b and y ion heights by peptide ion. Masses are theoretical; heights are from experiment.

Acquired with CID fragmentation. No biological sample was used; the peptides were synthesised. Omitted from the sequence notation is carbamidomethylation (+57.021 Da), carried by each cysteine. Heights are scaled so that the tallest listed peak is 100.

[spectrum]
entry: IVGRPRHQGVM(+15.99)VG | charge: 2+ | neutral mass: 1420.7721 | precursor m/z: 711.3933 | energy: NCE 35
m/z (Th);RA (%);assignment
213.160;1;b2
270.181;1;b3
322.143;1;y3
340.222;1;b6²⁺
372.179;1;y7²⁺
408.751;1;b7²⁺
426.282;1;b4
450.229;1;y8²⁺
472.780;1;b8²⁺
478.233;1;y5
501.291;1;b9²⁺
523.335;1;b5
550.825;1;b10²⁺
576.806;1;y10²⁺
605.317;1;y11²⁺
606.292;1;y6
624.343;1;b11²⁺
654.851;1;y12²⁺
673.877;1;b12²⁺
679.436;100;b6
743.350;1;y7
816.495;1;b7
899.452;1;y8
944.554;1;b8
996.504;1;y9
1001.575;1;b9
1100.644;1;b10

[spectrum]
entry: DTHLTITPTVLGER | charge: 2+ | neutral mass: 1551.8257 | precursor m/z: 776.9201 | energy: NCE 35
m/z (Th);RA (%);assignment
304.162;1;y2
354.141;23;b3
361.183;2;y3
386.222;1;y7²⁺
440.232;1;b8²⁺
467.225;26;b4
474.267;5;y4
493.287;1;y9²⁺
540.290;2;b10²⁺
568.273;23;b5
573.336;1;y5
600.353;1;y11²⁺
625.343;1;b12²⁺
668.883;39;y12²⁺
674.383;2;y6
681.357;16;b6
719.407;17;y13²⁺
771.436;22;y7
782.404;2;b7
872.484;93;y8
879.457;1;b8
980.505;1;b9
985.568;48;y9
1079.573;2;b10
1086.615;100;y10
1192.657;3;b11
1199.699;25;y11
1249.679;1;b12
1336.758;1;y12
1378.721;2;b13

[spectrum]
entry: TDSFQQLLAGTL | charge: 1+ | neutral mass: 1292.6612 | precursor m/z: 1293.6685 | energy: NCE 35
m/z (Th);RA (%);assignment
451.182;1;b4
474.292;1;y5
579.241;2;b5
587.376;4;y6
707.299;5;b6
715.435;4;y7
820.384;28;b7
843.493;3;y8
933.468;56;b8
990.562;1;y9
1004.505;99;b9
1061.526;33;b10
1077.594;1;y10
1162.574;100;b11
1192.621;1;y11

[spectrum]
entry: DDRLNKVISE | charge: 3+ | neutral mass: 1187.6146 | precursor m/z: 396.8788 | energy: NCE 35
m/z (Th);RA (%);assignment
148.060;24;y1
194.085;2;b3²⁺
231.061;4;b2
235.092;34;y2
250.627;2;b4²⁺
288.174;1;y5²⁺
307.648;7;b5²⁺
345.195;3;y6²⁺
348.177;8;y3
371.696;6;b6²⁺
387.162;12;b3
401.737;1;y7²⁺
421.230;13;b7²⁺
447.245;8;y4
477.772;80;b8²⁺
479.788;23;y8²⁺
500.246;7;b4
521.288;100;b9²⁺
537.301;8;y9²⁺
575.340;7;y5
614.289;14;b5
689.383;4;y6
742.384;2;b6
802.467;1;y7
841.453;1;b7

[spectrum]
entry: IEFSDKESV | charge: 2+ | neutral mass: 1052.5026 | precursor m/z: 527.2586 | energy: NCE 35
m/z (Th);RA (%);assignment
205.118;4;y2
243.134;43;b2
289.145;1;y5²⁺
334.161;1;y3
360.682;1;b6²⁺
390.202;7;b3
406.195;7;y7²⁺
425.203;1;b7²⁺
462.256;3;y4
468.719;11;b8²⁺
470.717;2;y8²⁺
477.234;4;b4
577.283;6;y5
592.261;4;b5
664.315;18;y6
720.356;2;b6
811.383;100;y7
849.399;9;b7
936.431;10;b8
940.426;4;y8

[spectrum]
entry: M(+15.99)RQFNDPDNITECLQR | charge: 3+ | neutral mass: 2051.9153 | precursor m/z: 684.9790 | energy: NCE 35
m/z (Th);RA (%);assignment
290.139;1;b4²⁺
303.178;5;y2
304.144;1;b2
347.160;1;b5²⁺
353.171;1;y5²⁺
403.695;6;y6²⁺
404.674;3;b6²⁺
416.262;5;y3
432.202;1;b3
453.200;1;b7²⁺
460.237;3;y7²⁺
510.714;5;b8²⁺
517.258;3;y8²⁺
567.735;16;b9²⁺
574.772;1;y9²⁺
576.292;19;y4
579.271;2;b4
623.298;19;y10²⁺
624.277;100;b10²⁺
674.801;16;b11²⁺
693.314;4;b5
705.335;18;y5
739.322;14;b12²⁺
806.383;72;y6
808.341;21;b6
811.367;2;y13²⁺
819.338;5;b13²⁺
875.880;10;b14²⁺
905.393;1;b7
919.467;6;y7
939.909;14;b15²⁺
953.447;1;y15²⁺
1020.420;5;b8
1033.510;3;y8
1134.463;2;b9
1148.536;1;y9
1245.589;1;y10
1247.547;4;b10
1348.595;1;b11
1360.616;1;y11
1477.638;1;b12

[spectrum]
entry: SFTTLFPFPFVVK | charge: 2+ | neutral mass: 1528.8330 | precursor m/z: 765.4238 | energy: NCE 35
m/z (Th);RA (%);assignment
235.108;1;b2
246.181;2;y2
336.155;1;b3
345.250;2;y3
437.203;4;b4
492.318;1;y4
547.326;1;y9²⁺
550.287;19;b5
589.371;9;y5
597.850;1;y10²⁺
648.374;3;y11²⁺
697.356;30;b6
721.908;9;y12²⁺
794.408;2;b7
833.492;97;y7
941.477;3;b8
980.560;100;y8
1038.530;1;b9
1093.644;9;y9
1185.598;4;b10
1194.692;5;y10
1284.666;6;b11
1295.740;3;y11
1383.735;5;b12

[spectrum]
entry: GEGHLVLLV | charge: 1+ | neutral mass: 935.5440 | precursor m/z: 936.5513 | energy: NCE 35
m/z (Th);RA (%);assignment
344.254;1;y3
381.152;1;b4
443.323;1;y4
494.236;8;b5
556.407;1;y5
593.304;28;b6
693.466;1;y6
706.388;50;b7
750.487;4;y7
819.472;100;b8

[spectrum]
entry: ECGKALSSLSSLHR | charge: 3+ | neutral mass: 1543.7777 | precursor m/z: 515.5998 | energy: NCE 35
m/z (Th);RA (%);assignment
156.593;1;y2²⁺
175.119;15;y1
213.135;1;y3²⁺
238.102;1;b4²⁺
256.651;3;y4²⁺
290.081;3;b2
300.167;24;y5²⁺
312.178;24;y2
330.163;2;b6²⁺
347.102;3;b3
356.709;13;y6²⁺
373.679;3;b7²⁺
400.225;15;y7²⁺
417.195;1;b8²⁺
425.262;21;y3
443.741;11;y8²⁺
473.737;11;b9²⁺
475.197;5;b4
500.283;15;y9²⁺
512.294;12;y4
535.801;11;y10²⁺
546.234;2;b5
560.769;1;b11²⁺
599.326;100;y5
617.311;5;b12²⁺
628.359;40;y12²⁺
659.318;4;b6
685.840;10;b13²⁺
708.375;7;y13²⁺
712.410;10;y6
746.350;3;b7
799.442;9;y7
833.382;5;b8
886.474;2;y8
946.466;3;b9
999.558;1;y9
1033.498;1;b10
1120.530;1;b11

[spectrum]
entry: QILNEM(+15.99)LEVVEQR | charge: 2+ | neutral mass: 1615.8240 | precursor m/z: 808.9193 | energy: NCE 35
m/z (Th);RA (%);assignment
242.150;3;b2
303.178;20;y2
355.234;7;b3
380.203;1;y6²⁺
432.220;100;y3
469.277;2;b4
510.263;1;y8²⁺
531.289;100;y4
574.784;3;y9²⁺
598.320;8;b5
630.357;53;y5
631.806;22;y10²⁺
688.348;39;y11²⁺
744.890;9;y12²⁺
745.355;8;b6
759.400;48;y6
858.439;7;b7
872.484;28;y7
987.482;13;b8
1019.519;32;y8
1086.550;25;b9
1148.562;20;y9
1185.618;31;b10
1262.604;37;y10
1314.661;9;b11
1375.689;34;y11
1442.720;6;b12
1488.773;1;y12

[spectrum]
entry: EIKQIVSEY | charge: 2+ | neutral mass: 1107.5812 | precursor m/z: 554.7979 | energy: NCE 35
m/z (Th);RA (%);assignment
182.081;25;y1
243.134;4;b2
250.147;1;b4²⁺
306.689;1;b5²⁺
311.124;13;y2
356.224;1;b6²⁺
371.229;3;b3
398.156;100;y3
433.735;1;y7²⁺
464.261;21;b8²⁺
490.277;1;y8²⁺
497.224;43;y4
499.287;3;b4
610.308;6;y5
612.372;20;b5
711.440;54;b6
738.367;9;y6
798.472;13;b7
866.462;17;y7
927.515;22;b8
979.546;1;y8